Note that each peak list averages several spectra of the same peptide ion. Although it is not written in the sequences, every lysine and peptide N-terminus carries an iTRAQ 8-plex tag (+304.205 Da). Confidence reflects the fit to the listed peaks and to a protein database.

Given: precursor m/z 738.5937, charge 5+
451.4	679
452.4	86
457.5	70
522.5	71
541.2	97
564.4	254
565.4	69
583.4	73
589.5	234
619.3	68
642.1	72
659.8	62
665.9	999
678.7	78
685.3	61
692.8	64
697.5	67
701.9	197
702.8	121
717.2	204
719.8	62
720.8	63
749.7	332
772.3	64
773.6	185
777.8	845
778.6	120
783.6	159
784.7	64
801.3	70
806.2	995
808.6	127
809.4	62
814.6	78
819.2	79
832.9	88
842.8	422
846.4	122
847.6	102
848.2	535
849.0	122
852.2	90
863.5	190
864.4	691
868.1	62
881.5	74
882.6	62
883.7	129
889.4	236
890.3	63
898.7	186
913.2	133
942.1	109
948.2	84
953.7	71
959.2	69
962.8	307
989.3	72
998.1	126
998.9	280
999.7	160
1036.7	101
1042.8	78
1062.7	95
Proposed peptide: VMIHQPASSFYEAQTGEFILEAEELLK
How sure: good, 90%
Mods: only the fixed ones
Formula: C154[13C]14H262N38[15N]2O50S
Theoretical neutral mass: 3687.9320 Da
Backbone bonds with an ion: 8 of 26
From protein: Chloroplastic ATP-dependent Clp protease proteolytic subunit 1 (clpP1, P56772)
Organism: Arabidopsis thaliana
Matched peaks: {"451.4": "y1", "452.4": "y1 isotope", "541.2": "b7^2", "564.4": "y2", "565.4": "y2 isotope", "701.9": "b10^2", "806.2": "y4", "848.2": "b12^2 or y12^2", "883.7": "b13^2", "898.7": "y13^2", "962.8": "y14^2", "998.1": "y15^2 or b15^2", "1062.7": "y16^2"}

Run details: Biological source: Arabidopsis thaliana. Dissociation method: CID. MS2 resolution: low (0.5 m/z tolerance).